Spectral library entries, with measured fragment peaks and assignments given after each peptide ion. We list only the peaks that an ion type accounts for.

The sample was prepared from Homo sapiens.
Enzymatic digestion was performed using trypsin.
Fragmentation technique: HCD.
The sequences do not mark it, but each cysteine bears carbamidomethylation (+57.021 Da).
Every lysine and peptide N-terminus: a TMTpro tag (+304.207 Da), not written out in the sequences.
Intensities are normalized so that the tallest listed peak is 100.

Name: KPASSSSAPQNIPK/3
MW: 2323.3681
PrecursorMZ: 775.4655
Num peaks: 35
198.123 3 PQ-CO internal
226.118 12 PQ internal
243.108 2 QN internal
274.691 4 y2^2+
305.216 6 whole tag
340.161 20 PQN internal
369.264 6 b1^2+
451.322 9 y1
453.244 6 PQNI internal
453.305 2 b3^2+
496.826 2 b4^2+
540.340 2 b5^2+
540.841 2 b5^2+ iso1
548.374 100 y2
583.857 5 b6^2+
584.357 5 b6^2+ iso1
618.366 4 b7-H2O^2+
618.868 6 b7-H2O^2+ iso1
627.372 15 b7^2+
653.885 6 b8-H2O^2+
654.387 7 b8-H2O^2+ iso1
661.458 6 y3
662.891 20 b8^2+
663.392 22 b8^2+ iso1
709.526 3 a1
737.520 24 b1
832.466 5 b11^2+
1000.612 6 y6
1001.615 7 y6 iso1
1253.733 4 b7
1254.739 4 b7 iso1
1296.780 3 a8
1297.784 4 a8 iso1
1324.772 7 b8
1325.775 8 b8 iso1
Confidence: 99%